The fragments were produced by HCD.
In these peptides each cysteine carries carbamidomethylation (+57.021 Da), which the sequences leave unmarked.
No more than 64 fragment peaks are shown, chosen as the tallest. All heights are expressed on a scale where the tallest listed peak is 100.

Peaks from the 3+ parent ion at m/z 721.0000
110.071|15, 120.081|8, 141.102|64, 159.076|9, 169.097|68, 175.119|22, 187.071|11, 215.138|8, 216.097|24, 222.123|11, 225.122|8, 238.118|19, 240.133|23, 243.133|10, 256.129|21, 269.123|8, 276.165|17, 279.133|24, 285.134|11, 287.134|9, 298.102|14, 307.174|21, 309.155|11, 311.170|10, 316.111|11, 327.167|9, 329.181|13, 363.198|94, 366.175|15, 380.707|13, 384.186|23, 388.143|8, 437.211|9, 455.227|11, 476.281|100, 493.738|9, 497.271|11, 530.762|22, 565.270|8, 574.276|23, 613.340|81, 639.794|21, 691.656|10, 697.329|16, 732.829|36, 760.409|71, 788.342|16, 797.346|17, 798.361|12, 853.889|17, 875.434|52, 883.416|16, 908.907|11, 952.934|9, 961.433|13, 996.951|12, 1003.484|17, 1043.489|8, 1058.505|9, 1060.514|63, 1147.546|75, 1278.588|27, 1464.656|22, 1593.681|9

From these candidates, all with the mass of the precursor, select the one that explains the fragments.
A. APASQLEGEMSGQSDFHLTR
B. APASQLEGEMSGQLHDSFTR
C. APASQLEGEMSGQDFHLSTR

C
Counting the matched b and y ions gives 22 for A, 22 for B and 28 for C.

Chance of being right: 99%
Peak annotations:
* 175.119 = y1
* 276.165 = y2
* 363.198 = y3
* 476.281 = y4
* 613.340 = y5
* 307.174 = y5++
* 760.409 = y6
* 380.707 = y6++
* 875.434 = y7
* 1003.484 = y8
* 1060.514 = y9
* 530.762 = y9++
* 1147.546 = y10
* 574.276 = y10++
* 1278.588 = y11
* 639.794 = y11++
* 1464.656 = y13
* 732.829 = y13++
* 1593.681 = y14
* 797.346 = y14++
* 853.889 = y15++
* 961.433 = y17++
* 996.951 = y18++
* 169.097 = b2
* 240.133 = b3
* 327.167 = b4
* 455.227 = b5
* 883.416 = b9
* 493.738 = y8-NH3++
* 1043.489 = y9-NH3
* 565.270 = y10-H2O++
* 788.342 = y14-H2O++
* 908.907 = y16-H2O++
* 952.934 = y17-NH3++
* 222.123 = b3-H2O
* 309.155 = b4-H2O
* 437.211 = b5-H2O
* 141.102 = a2
* 159.076 = AS internal
* 187.071 = EG internal
* 215.138 = LE-CO internal
* 216.097 = SQ internal
* 225.122 = LE-H2O internal
* 238.118 = PAS-H2O internal
* 243.133 = LE internal
* 256.129 = PAS internal
* 269.123 = ASQ-H2O internal
* 285.134 = FH internal
* 287.134 = ASQ internal
* 298.102 = EGE-H2O internal
* 311.170 = SQL-H2O internal
* 316.111 = EGE internal
* 329.181 = SQL internal
* 384.186 = PASQ internal
* 388.143 = SGQD internal
* 497.271 = PASQL internal
* 110.071 = imm. H
* 120.081 = imm. F